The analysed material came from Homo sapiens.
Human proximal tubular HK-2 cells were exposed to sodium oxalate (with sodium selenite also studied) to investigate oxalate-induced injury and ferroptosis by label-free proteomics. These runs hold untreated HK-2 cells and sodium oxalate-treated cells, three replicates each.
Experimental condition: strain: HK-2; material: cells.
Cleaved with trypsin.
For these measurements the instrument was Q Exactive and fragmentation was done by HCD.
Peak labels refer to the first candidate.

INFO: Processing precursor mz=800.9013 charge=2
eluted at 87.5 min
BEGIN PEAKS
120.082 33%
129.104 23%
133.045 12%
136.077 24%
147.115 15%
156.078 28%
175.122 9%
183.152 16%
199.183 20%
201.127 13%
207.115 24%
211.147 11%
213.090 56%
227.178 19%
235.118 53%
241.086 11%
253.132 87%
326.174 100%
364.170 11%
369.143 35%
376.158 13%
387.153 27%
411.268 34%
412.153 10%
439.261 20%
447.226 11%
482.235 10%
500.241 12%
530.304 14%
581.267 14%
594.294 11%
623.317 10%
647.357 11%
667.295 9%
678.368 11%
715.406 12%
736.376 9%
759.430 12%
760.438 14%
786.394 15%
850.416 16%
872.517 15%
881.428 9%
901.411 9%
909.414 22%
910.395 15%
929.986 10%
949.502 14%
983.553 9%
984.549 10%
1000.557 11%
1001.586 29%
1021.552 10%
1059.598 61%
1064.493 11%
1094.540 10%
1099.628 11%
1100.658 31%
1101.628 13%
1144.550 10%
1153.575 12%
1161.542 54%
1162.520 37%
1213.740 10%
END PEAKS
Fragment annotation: 120.082 immonium F; 129.104 y(1)-H2O; 147.115 y(1); 207.115 a(2); 447.226 y(4); 594.294 y(5); 736.376 y(7); 850.416 y(8); 1153.575 y(11)
Sequence: SFVNGFVNAAFGQDK - 85%
PTMs: none
Elemental formula: C73H105N19O22
Calculated monoisotopic mass: 1599.7682 Da
Precursor error: +12.4 ppm
Share of listed intensity explained: 12%
Bonds covered: 6 of 14
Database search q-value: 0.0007
Protein match: 26S proteasome non-ATPase regulatory subunit 2 (PSMD2, Q13200)
Taxon: Homo sapiens
Observed mass: 1599.788 Da
Termini: one end was not made by the enzyme
Residues whose order the peaks leave open: S1-N4, G5-V7, G12-D14